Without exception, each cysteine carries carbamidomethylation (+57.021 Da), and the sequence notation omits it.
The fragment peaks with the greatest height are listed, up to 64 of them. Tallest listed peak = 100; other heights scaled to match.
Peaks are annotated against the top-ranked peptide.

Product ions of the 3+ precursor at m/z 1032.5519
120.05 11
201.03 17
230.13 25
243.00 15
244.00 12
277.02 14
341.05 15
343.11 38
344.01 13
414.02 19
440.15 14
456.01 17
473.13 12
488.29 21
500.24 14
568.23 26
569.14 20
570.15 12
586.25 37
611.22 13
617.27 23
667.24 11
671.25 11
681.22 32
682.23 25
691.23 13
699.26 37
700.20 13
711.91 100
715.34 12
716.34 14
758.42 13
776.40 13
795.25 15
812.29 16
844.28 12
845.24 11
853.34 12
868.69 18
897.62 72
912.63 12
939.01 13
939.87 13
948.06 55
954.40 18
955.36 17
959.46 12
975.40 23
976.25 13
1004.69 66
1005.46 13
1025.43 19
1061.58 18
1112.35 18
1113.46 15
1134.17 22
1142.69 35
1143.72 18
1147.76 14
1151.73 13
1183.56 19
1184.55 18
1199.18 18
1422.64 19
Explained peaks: b3 343.11, b4 414.02, y4 488.29, b6-H2O 568.23, b6 586.25, y5 617.27, a7 671.25, b7-H2O 681.22, b7 699.26, b7 iso1 700.20, y14²⁺ 711.91, y6 716.34, y15²⁺ 776.40, b8 or y16²⁺ 812.29, y7 853.34, y18²⁺ 897.62, y19-H2O²⁺ 939.01, y19²⁺ 948.06, y8 954.40, b9 975.40, b9 iso1 976.25, y20²⁺ 1004.69, y9 1025.43, y22²⁺ 1142.69, y11 1183.56, y23²⁺ 1199.18, y14 1422.64
Peptide matches: {"NDIAATLLYLLTGNAEPAAASATHVELISR": 0.99}
Modifications: none | Monoisotopic mass: 3094.6299 Da | Precursor error: +1.3 ppm | Explained intensity: 58% | Order taken from the database: N1-I3, A5-T6, G13-A15, P17-A19, A20-S21, L27-R30

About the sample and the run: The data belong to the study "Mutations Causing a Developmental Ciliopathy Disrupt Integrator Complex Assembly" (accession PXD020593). The study's record names Drosophila melanogaster and Homo sapiens. The proteins had been digested by trypsin. Acquired on Orbitrap Fusion. Fragment masses are of low resolution, good to about 0.5 m/z.